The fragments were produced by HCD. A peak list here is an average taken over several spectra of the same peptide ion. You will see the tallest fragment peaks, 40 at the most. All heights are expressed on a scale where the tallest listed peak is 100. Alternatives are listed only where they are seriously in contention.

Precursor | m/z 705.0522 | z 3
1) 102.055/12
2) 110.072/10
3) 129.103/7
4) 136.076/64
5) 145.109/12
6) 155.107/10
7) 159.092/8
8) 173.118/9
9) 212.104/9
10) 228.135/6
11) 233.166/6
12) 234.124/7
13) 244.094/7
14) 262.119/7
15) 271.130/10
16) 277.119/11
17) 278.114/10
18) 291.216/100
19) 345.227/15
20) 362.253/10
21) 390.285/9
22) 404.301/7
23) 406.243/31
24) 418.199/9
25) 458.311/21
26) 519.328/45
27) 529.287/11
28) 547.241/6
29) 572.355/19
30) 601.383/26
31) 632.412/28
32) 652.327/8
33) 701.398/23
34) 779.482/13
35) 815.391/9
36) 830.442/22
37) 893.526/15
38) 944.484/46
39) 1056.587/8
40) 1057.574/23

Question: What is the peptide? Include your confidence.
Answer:
1. [+144.1021]-SILNEENLYNFLLDK[+144.1021] - 0.99

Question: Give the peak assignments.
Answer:
Imm-E: 102.055
Imm-Y: 136.076
intact tag: 145.109
int. LN: 228.135
int. NF-CO: 234.124
int. NE: 244.094
int. NF: 262.119
int. YN: 278.114
y1: 291.216
b2: 345.227
y2: 406.243
b3: 458.311
y3: 519.328
b4: 572.355
y4: 632.412
b5: 701.398
y5: 779.482
b6: 830.442
y6: 893.526
b7: 944.484
y7: 1056.587
b8: 1057.574

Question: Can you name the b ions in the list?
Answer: b2, b3, b4, b5, b6, b7 and b8.